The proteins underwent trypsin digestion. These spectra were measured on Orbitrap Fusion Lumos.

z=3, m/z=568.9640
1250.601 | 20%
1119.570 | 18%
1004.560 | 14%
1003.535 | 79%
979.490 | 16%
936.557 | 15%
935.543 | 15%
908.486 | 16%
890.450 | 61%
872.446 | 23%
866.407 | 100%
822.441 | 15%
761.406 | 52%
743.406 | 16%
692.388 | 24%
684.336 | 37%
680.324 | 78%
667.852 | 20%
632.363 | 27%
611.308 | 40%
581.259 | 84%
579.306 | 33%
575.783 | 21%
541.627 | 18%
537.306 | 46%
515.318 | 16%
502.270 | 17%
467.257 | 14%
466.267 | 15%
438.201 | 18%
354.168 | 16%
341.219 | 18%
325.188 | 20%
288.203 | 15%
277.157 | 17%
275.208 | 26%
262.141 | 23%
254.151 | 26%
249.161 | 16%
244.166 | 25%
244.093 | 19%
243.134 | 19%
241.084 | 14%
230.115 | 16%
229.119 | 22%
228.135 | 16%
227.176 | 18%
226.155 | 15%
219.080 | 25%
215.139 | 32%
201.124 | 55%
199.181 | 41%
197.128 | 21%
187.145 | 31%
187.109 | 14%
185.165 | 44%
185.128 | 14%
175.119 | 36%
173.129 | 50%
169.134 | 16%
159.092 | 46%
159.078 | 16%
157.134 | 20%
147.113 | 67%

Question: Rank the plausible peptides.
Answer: QELIAM[Oxidation]LEEDELKK
Probability correct: 0.99
Lower-ranked matches: none

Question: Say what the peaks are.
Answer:
- y1+, 147.113
- a2+, 230.115
- b2-NH3+, 241.084
- y2+, 275.208
- b3-NH3+, 354.168
- b4-H2O+, 466.267
- b4-NH3+, 467.257
- y8++, 502.270
- b5-H2O+, 537.306
- y9++, 575.783
- y10-CH4SO++, 579.306
- y10++, 611.308
- y5+, 632.363
- y11++, 667.852
- b6-H2O+, 684.336
- y6+, 761.406
- y7-H2O+, 872.446
- y7+, 890.450
- y8+, 1003.535

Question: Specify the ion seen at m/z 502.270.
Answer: The identity of the m/z 502.270 peak is y8++: the last 8 residues (LEEDELKK), charge 2+.

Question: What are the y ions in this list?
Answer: y1, y2, y5, y6, y7, y8, y9, y10 and y11.

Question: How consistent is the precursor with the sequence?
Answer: The m/z should be 568.9623 in theory, so the error is +2.9 ppm.

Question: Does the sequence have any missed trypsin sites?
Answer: The chain stayed uncut after K13, which makes 1.